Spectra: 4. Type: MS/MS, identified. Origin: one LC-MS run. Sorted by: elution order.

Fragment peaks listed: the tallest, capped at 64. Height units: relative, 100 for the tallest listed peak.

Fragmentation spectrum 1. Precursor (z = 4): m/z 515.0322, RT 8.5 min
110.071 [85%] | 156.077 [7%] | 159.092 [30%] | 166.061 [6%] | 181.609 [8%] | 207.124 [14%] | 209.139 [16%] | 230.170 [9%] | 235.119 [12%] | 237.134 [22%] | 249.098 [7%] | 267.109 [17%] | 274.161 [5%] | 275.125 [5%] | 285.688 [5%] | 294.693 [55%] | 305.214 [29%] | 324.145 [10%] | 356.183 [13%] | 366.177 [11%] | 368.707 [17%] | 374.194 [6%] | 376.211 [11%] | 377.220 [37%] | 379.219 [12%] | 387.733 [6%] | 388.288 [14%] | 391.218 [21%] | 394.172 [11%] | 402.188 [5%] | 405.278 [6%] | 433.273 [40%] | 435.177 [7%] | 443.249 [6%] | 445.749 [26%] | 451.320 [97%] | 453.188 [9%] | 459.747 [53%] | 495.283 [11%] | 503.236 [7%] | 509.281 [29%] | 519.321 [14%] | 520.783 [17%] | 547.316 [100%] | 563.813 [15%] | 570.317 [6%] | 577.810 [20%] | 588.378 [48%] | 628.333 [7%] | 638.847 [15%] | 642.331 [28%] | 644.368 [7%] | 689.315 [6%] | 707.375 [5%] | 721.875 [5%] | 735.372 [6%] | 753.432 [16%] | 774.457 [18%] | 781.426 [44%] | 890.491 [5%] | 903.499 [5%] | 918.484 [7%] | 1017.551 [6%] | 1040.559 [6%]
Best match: [+304.2071]-QNPHHVHEWHK[+304.2071]
Confidence: confident
Modified residues: a TMTpro tag on the N-terminus and a TMTpro tag on K11
Monoisotopic mass: 2056.1001 Da
Intensity explained: 82%
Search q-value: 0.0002
Order taken from the database: none
Fragment annotation:
110.071 [85%] [immonium H] | 156.077 [7%] [unassigned] | 159.092 [30%] [immonium W] | 166.061 [6%] [unassigned] | 181.609 [8%] [unassigned] | 207.124 [14%] [int PH-28] | 209.139 [16%] [int HV-28] | 230.170 [9%] [unassigned] | 235.119 [12%] [int PH] | 237.134 [22%] [int HV] | 249.098 [7%] [int HE-18] | 267.109 [17%] [int HE] | 274.161 [5%] [unassigned] | 275.125 [5%] [int HH] | 285.688 [5%] [unassigned] | 294.693 [55%] [y2^2] | 305.214 [29%] [whole tag] | 324.145 [10%] [int WH] | 356.183 [13%] [unassigned] | 366.177 [11%] [int VHE] | 368.707 [17%] [unassigned] | 374.194 [6%] [int HHV] | 376.211 [11%] [unassigned] | 377.220 [37%] [unassigned] | 379.219 [12%] [y3-17^2] | 387.733 [6%] [y3^2] | 388.288 [14%] [unassigned] | 391.218 [21%] [b4^2] | 394.172 [11%] [unassigned] | 402.188 [5%] [unassigned] | 405.278 [6%] [a1] | 433.273 [40%] [b1] | 435.177 [7%] [int HEW-18] | 443.249 [6%] [y4-18^2] | 445.749 [26%] [unassigned] | 451.320 [97%] [y1] | 453.188 [9%] [int HEW] | 459.747 [53%] [b5^2] | 495.283 [11%] [unassigned] | 503.236 [7%] [int HVHE] | 509.281 [29%] [b6^2] | 519.321 [14%] [a2] | 520.783 [17%] [y5^2] | 547.316 [100%] [b2] | 563.813 [15%] [unassigned] | 570.317 [6%] [y6^2] | 577.810 [20%] [b7^2] | 588.378 [48%] [y2] | 628.333 [7%] [unassigned] | 638.847 [15%] [y7^2] | 642.331 [28%] [b8^2] | 644.368 [7%] [b3] | 689.315 [6%] [unassigned] | 707.375 [5%] [y8^2] | 721.875 [5%] [unassigned] | 735.372 [6%] [b9^2] | 753.432 [16%] [a4] | 774.457 [18%] [y3] | 781.426 [44%] [b4] | 890.491 [5%] [a5] | 903.499 [5%] [y4] | 918.484 [7%] [b5] | 1017.551 [6%] [b6] | 1040.559 [6%] [y5]

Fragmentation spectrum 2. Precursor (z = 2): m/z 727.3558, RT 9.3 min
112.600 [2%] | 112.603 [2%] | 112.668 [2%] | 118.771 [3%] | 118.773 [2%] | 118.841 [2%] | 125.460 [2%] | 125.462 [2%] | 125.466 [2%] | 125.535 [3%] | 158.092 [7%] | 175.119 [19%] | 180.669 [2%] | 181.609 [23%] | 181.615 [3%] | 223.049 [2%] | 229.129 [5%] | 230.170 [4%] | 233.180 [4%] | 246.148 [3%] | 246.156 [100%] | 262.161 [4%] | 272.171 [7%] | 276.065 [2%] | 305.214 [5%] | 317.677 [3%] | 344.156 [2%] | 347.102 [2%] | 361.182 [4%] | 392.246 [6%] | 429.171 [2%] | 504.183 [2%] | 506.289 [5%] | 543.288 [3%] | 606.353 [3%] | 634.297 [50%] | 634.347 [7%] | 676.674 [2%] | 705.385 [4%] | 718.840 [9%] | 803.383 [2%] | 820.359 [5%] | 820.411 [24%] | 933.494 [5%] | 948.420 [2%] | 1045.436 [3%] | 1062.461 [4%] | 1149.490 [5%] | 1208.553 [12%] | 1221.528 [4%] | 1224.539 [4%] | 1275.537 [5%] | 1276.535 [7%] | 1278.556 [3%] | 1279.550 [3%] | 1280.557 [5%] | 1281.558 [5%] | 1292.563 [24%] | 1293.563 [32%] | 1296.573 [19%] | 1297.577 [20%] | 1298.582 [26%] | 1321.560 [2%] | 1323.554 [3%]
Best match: [+304.2071]-SNQADLC[+57.0215]DAR
Confidence: confident
Modified residues: a TMTpro tag on the N-terminus and carbamidomethylation on C7
Monoisotopic mass: 1452.6952 Da
Intensity explained: 54%
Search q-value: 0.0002
Order taken from the database: none
Fragment annotation:
112.600 [2%] [unassigned] | 112.603 [2%] [unassigned] | 112.668 [2%] [unassigned] | 118.771 [3%] [unassigned] | 118.773 [2%] [unassigned] | 118.841 [2%] [unassigned] | 125.460 [2%] [unassigned] | 125.462 [2%] [unassigned] | 125.466 [2%] [unassigned] | 125.535 [3%] [unassigned] | 158.092 [7%] [y1-17] | 175.119 [19%] [y1] | 180.669 [2%] [unassigned] | 181.609 [23%] [unassigned] | 181.615 [3%] [unassigned] | 223.049 [2%] [unassigned] | 229.129 [5%] [y2-17] | 230.170 [4%] [unassigned] | 233.180 [4%] [unassigned] | 246.148 [3%] [unassigned] | 246.156 [100%] [y2] | 262.161 [4%] [unassigned] | 272.171 [7%] [unassigned] | 276.065 [2%] [int C[+57.0215]D] | 305.214 [5%] [whole tag] | 317.677 [3%] [unassigned] | 344.156 [2%] [y3-17] | 347.102 [2%] [int C[+57.0215]DA] | 361.182 [4%] [y3] | 392.246 [6%] [b1] | 429.171 [2%] [int NQAD] | 504.183 [2%] [y4-17] | 506.289 [5%] [b2] | 543.288 [3%] [unassigned] | 606.353 [3%] [a3] | 634.297 [50%] [y5] | 634.347 [7%] [b3] | 676.674 [2%] [unassigned] | 705.385 [4%] [b4] | 718.840 [9%] [prec-17^2] | 803.383 [2%] [b5-17] | 820.359 [5%] [y7] | 820.411 [24%] [b5] | 933.494 [5%] [b6] | 948.420 [2%] [y8] | 1045.436 [3%] [y9-17] | 1062.461 [4%] [y9] | 1149.490 [5%] [unassigned] | 1208.553 [12%] [b8] | 1221.528 [4%] [unassigned] | 1224.539 [4%] [unassigned] | 1275.537 [5%] [unassigned] | 1276.535 [7%] [unassigned] | 1278.556 [3%] [unassigned] | 1279.550 [3%] [unassigned] | 1280.557 [5%] [unassigned] | 1281.558 [5%] [unassigned] | 1292.563 [24%] [unassigned] | 1293.563 [32%] [unassigned] | 1296.573 [19%] [unassigned] | 1297.577 [20%] [unassigned] | 1298.582 [26%] [unassigned] | 1321.560 [2%] [unassigned] | 1323.554 [3%] [unassigned]

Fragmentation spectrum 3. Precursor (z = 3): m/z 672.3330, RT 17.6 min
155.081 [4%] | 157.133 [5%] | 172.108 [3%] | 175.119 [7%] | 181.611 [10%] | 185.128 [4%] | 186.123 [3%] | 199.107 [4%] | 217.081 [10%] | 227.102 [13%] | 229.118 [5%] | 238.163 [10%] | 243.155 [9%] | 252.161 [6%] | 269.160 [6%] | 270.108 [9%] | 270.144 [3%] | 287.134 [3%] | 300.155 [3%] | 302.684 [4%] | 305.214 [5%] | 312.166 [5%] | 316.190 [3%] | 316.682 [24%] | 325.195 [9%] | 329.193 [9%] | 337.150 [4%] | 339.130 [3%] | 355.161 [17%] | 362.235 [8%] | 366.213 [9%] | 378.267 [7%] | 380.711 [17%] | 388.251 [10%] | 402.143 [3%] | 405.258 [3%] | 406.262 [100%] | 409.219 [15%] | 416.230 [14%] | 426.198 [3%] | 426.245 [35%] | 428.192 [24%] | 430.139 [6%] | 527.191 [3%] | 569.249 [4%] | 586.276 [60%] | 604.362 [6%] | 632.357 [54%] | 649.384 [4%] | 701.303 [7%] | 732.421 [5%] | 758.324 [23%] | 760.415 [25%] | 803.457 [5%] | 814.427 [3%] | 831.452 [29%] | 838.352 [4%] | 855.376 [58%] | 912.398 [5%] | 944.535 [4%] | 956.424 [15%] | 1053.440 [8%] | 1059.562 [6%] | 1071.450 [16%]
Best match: [+304.2071]-TPEQALDTPGDC[+57.0215]PPGR
Confidence: confident
Modified residues: a TMTpro tag on the N-terminus and carbamidomethylation on C12
Monoisotopic mass: 2013.9750 Da
Intensity explained: 79%
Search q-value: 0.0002
Order taken from the database: P2-E3, P14-G15
Fragment annotation:
155.081 [4%] [int PG] | 157.133 [5%] [int AL-28] | 172.108 [3%] [unassigned] | 175.119 [7%] [y1] | 181.611 [10%] [unassigned] | 185.128 [4%] [int AL] | 186.123 [3%] [unassigned] | 199.107 [4%] [int TP] | 217.081 [10%] [int DT] | 227.102 [13%] [int PE] | 229.118 [5%] [int LD] | 238.163 [10%] [unassigned] | 243.155 [9%] [unassigned] | 252.161 [6%] [unassigned] | 269.160 [6%] [unassigned] | 270.108 [9%] [int PGD] | 270.144 [3%] [unassigned] | 287.134 [3%] [unassigned] | 300.155 [3%] [int ALD] | 302.684 [4%] [unassigned] | 305.214 [5%] [whole tag] | 312.166 [5%] [y3-17] | 316.190 [3%] [unassigned] | 316.682 [24%] [unassigned] | 325.195 [9%] [unassigned] | 329.193 [9%] [y3] | 337.150 [4%] [int PEQ-18] | 339.130 [3%] [unassigned] | 355.161 [17%] [int PEQ] | 362.235 [8%] [unassigned] | 366.213 [9%] [unassigned] | 378.267 [7%] [a1] | 380.711 [17%] [unassigned] | 388.251 [10%] [unassigned] | 402.143 [3%] [unassigned] | 405.258 [3%] [unassigned] | 406.262 [100%] [b1] | 409.219 [15%] [y4-17] | 416.230 [14%] [unassigned] | 426.198 [3%] [int PEQA] | 426.245 [35%] [y4] | 428.192 [24%] [y8^2] | 430.139 [6%] [int PGDC[+57.0215]] | 527.191 [3%] [int PGDC[+57.0215]P] | 569.249 [4%] [y5-17] | 586.276 [60%] [y5] | 604.362 [6%] [a3] | 632.357 [54%] [b3] | 649.384 [4%] [unassigned] | 701.303 [7%] [y6] | 732.421 [5%] [a4] | 758.324 [23%] [y7] | 760.415 [25%] [b4] | 803.457 [5%] [a5] | 814.427 [3%] [b5-17] | 831.452 [29%] [b5] | 838.352 [4%] [y8-17] | 855.376 [58%] [y8] | 912.398 [5%] [unassigned] | 944.535 [4%] [b6] | 956.424 [15%] [y9] | 1053.440 [8%] [y10-18] | 1059.562 [6%] [b7] | 1071.450 [16%] [y10]

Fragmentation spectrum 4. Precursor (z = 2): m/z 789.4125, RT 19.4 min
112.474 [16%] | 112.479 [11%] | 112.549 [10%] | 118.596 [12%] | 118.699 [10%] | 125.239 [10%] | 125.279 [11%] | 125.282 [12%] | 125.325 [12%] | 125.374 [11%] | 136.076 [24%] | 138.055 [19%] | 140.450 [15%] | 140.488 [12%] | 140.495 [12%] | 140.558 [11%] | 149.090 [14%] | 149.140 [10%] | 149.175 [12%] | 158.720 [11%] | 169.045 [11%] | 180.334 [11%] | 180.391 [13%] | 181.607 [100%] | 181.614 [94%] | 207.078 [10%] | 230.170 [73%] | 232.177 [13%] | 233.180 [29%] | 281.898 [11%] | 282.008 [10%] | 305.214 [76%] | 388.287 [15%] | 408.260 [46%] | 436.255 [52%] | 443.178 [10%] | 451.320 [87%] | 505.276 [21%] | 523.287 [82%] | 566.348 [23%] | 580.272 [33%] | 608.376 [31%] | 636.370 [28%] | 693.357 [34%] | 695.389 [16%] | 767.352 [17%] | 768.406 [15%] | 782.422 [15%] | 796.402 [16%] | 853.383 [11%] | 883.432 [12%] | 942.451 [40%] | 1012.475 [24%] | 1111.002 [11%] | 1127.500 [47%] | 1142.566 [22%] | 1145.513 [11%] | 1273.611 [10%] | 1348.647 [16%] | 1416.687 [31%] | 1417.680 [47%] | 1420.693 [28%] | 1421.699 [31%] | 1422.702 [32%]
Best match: [+304.2071]-MSIC[+57.0215]SEDK[+304.2071]
Confidence: confident
Modified residues: a TMTpro tag on the N-terminus, carbamidomethylation on C4 and a TMTpro tag on K8
Monoisotopic mass: 1576.8086 Da
Intensity explained: 40%
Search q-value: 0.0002
Order taken from the database: none
Fragment annotation:
112.474 [16%] [unassigned] | 112.479 [11%] [unassigned] | 112.549 [10%] [unassigned] | 118.596 [12%] [unassigned] | 118.699 [10%] [unassigned] | 125.239 [10%] [unassigned] | 125.279 [11%] [unassigned] | 125.282 [12%] [unassigned] | 125.325 [12%] [unassigned] | 125.374 [11%] [unassigned] | 136.076 [24%] [unassigned] | 138.055 [19%] [unassigned] | 140.450 [15%] [unassigned] | 140.488 [12%] [unassigned] | 140.495 [12%] [unassigned] | 140.558 [11%] [unassigned] | 149.090 [14%] [unassigned] | 149.140 [10%] [unassigned] | 149.175 [12%] [unassigned] | 158.720 [11%] [unassigned] | 169.045 [11%] [unassigned] | 180.334 [11%] [unassigned] | 180.391 [13%] [unassigned] | 181.607 [100%] [unassigned] | 181.614 [94%] [unassigned] | 207.078 [10%] [unassigned] | 230.170 [73%] [unassigned] | 232.177 [13%] [unassigned] | 233.180 [29%] [unassigned] | 281.898 [11%] [unassigned] | 282.008 [10%] [unassigned] | 305.214 [76%] [whole tag] | 388.287 [15%] [unassigned] | 408.260 [46%] [a1] | 436.255 [52%] [b1] | 443.178 [10%] [unassigned] | 451.320 [87%] [y1] | 505.276 [21%] [b2-18] | 523.287 [82%] [b2] | 566.348 [23%] [y2] | 580.272 [33%] [unassigned] | 608.376 [31%] [a3] | 636.370 [28%] [b3] | 693.357 [34%] [unassigned] | 695.389 [16%] [y3] | 767.352 [17%] [unassigned] | 768.406 [15%] [a4] | 782.422 [15%] [y4] | 796.402 [16%] [b4] | 853.383 [11%] [unassigned] | 883.432 [12%] [b5] | 942.451 [40%] [y5] | 1012.475 [24%] [b6] | 1111.002 [11%] [unassigned] | 1127.500 [47%] [b7] | 1142.566 [22%] [y7] | 1145.513 [11%] [unassigned] | 1273.611 [10%] [unassigned] | 1348.647 [16%] [unassigned] | 1416.687 [31%] [unassigned] | 1417.680 [47%] [unassigned] | 1420.693 [28%] [unassigned] | 1421.699 [31%] [unassigned] | 1422.702 [32%] [unassigned]

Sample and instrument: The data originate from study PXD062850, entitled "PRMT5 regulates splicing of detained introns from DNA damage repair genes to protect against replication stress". Sample species: Homo sapiens. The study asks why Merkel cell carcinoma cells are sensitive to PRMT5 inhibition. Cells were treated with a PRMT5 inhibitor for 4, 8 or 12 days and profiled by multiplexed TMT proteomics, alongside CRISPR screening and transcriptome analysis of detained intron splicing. Urea lysis, reduction and alkylation, chloroform-methanol precipitation, LysC/trypsin digestion, TMT labelling, basic pH reversed-phase fractionation (96 concatenated to 24, 12 analysed), LC-MS/MS on Orbitrap Eclipse. Experimental condition: material: Merkel cell carcinoma cells. Digestion protease: trypsin. Spectra were acquired by HCD fragmentation; the instrument was Orbitrap Eclipse.